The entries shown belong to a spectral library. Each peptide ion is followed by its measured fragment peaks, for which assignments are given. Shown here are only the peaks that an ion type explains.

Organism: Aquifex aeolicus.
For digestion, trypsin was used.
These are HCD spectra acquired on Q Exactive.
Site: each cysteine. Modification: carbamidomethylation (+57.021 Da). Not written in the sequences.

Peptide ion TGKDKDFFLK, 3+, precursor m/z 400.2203
#1 549.304 : 1000 (y9++)
#2 407.266 : 565 (y3)
#3 912.477 : 452 (y7)
#4 260.197 : 436 (y2)
#5 554.334 : 417 (y4)
#6 394.552 : 380 (p-H2O+++ iso1)
#7 669.361 : 363 (y5)
#8 394.215 : 325 (p-H2O+++)
#9 186.124 : 305 (GK internal)
#10 159.077 : 250 (b2)
#11 323.164 : 250 (b6++)
#12 301.150 : 203 (GKD internal)
#13 295.144 : 191 (FF internal)
#14 242.187 : 187 (y2-H2O)
#15 797.455 : 174 (y6)
#16 402.199 : 169 (b4)
#17 792.392 : 168 (b7)
#18 261.158 : 167 (FL internal)
#19 267.151 : 161 (FF-CO internal)
#20 429.246 : 161 (GKDK internal)
#21 244.129 : 158 (KD internal)
#22 540.798 : 151 (y9-H2O++ iso1)
#23 520.792 : 151 (y8++)
#24 204.135 : 140 (y3++)
#25 366.538 : 137 (y9+++)
#26 540.298 : 129 (y9-H2O++)
#27 627.307 : 126 (b6-H2O)
Confidence in the match: high, 99%